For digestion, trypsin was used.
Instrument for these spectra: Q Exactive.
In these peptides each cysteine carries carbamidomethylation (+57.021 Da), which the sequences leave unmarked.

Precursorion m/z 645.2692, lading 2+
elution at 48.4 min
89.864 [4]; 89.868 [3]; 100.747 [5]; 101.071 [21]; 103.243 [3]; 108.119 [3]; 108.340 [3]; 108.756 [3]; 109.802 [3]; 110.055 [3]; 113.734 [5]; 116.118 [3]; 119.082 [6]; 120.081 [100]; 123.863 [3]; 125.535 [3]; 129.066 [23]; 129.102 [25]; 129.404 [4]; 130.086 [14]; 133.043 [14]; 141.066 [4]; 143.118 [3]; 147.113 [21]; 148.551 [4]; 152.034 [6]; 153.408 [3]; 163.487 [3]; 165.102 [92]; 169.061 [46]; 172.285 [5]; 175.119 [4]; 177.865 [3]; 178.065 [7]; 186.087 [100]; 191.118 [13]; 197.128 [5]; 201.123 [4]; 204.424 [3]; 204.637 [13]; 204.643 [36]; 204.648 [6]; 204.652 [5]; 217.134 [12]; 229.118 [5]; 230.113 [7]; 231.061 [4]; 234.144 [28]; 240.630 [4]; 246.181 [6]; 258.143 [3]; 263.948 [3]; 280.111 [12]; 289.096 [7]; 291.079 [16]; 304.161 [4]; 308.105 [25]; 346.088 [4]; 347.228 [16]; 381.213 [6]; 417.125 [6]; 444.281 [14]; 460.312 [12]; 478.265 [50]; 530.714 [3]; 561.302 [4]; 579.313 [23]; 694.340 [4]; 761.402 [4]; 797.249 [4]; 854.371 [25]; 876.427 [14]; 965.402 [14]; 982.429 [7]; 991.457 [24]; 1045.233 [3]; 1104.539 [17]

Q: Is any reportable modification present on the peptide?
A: No, none.

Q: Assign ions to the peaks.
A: 147.113 -> y1 +K | 234.144 -> y2 +S | 381.213 -> y3 +F | 478.265 -> y4 +P | 579.313 -> y5 +T | 694.340 -> y6 +D | 854.371 -> y7 +C | 982.429 -> y8 +Q | 308.105 -> b2 +FC | 129.102 -> y1-H2O | 130.086 -> y1-NH3 | 561.302 -> y5-H2O | 965.402 -> y8-NH3 | 280.111 -> a2 | 101.071 -> imm. Q | 120.081 -> imm. F | 133.043 -> imm. C(cam)

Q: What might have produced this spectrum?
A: FCQCDTPFSK
P(correct): 0.99
Further peaks fit a co-eluting peptide: GQLDDDADITVK, 2+, precursor 645.32. Ions: 186.087 -> b2 | 246.181 -> y2 | 347.228 -> y3 | 460.312 -> y4 | 761.402 -> y7 | 876.427 -> y8 | 991.457 -> y9 | 1104.539 -> y10